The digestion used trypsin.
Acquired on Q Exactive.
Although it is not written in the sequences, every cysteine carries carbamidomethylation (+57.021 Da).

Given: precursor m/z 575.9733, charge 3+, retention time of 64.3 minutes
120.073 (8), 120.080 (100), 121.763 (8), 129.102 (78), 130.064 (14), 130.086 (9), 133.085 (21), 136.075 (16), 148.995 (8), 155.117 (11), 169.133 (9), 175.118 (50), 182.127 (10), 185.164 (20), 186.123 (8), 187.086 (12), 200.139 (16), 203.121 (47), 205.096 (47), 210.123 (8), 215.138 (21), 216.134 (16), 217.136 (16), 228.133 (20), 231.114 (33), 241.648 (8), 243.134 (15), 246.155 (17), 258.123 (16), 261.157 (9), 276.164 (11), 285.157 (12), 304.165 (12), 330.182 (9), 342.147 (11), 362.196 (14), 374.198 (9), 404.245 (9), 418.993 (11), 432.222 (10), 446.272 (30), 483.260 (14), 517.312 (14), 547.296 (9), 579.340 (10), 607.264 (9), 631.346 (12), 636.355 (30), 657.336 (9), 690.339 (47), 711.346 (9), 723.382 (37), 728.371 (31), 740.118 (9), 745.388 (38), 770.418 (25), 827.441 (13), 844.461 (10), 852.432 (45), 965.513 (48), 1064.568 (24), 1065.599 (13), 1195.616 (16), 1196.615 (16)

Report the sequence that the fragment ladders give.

The precursor ion at m/z 575.9733 carries charge 3+, so its neutral mass is 1724.898 Da.

The y-ion series, read from the C-terminus, with a start of 19.018 (water plus a proton):
y1 175.118: +156.100 = R
y2 246.155: +71.037 = A
y? 579.340: +333.185 = residues not identified by this step
y? 636.355: +57.015 = G
y? 723.382: +87.027 = S
y? 852.432: +129.050 = E
y? 965.513: +113.081 = L/I
y? 1064.568: +99.055 = V
y? 1195.616: +131.048 = M
Last y -> MH+ (whole peptide): 530.29 = residues not identified by this step

b series (read from the N-terminus; start 1.007, a proton):
b2 205.096: +204.089 = a gap consistent with F + G
b3 304.165: +99.069 = V
b4 432.222: +128.057 = Q

Between the cleavages of b 432.222 and y 1195.616, by the precursor mass: 99.07 = V

These steps get as far as [gap 204.089]VQVMVLESG[gap 333.185]AR, leaving the gaps open. L = Leu or Ile.

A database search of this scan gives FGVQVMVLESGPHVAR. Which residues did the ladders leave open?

204.089: FG, 204.090 by calculation
333.185: PHV, 333.180 by calculation
Whole peptide: calculated 1724.903 Da, measured 1724.898.

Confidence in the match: 99%
Assigned peaks:
| m/z | ion |
|---|---|
| 120.080 | imm(F) |
| 175.118 | y1 |
| 187.086 | b2-H2O |
| 205.096 | b2 |
| 241.648 | y4^2 |
| 246.155 | y2 |
| 285.157 | int. GVQ |
| 304.165 | b3 |
| 330.182 | int. VMV |
| 362.196 | y7^2 |
| 432.222 | b4 |
| 483.260 | y9^2 |
| 579.340 | y5 |
| 636.355 | y6 |
| 723.382 | y7 |
| 852.432 | y8 |
| 965.513 | y9 |
| 1064.568 | y10 |
| 1195.616 | y11 |
| 1196.615 | y11+i |
Probably co-isolated: AWGKVDILVNNAGITR [z=3] - b2 258.123, y2 276.164, y4 446.272, y6 631.346, b6 657.336, y7 745.388, b7 770.418, y8 844.461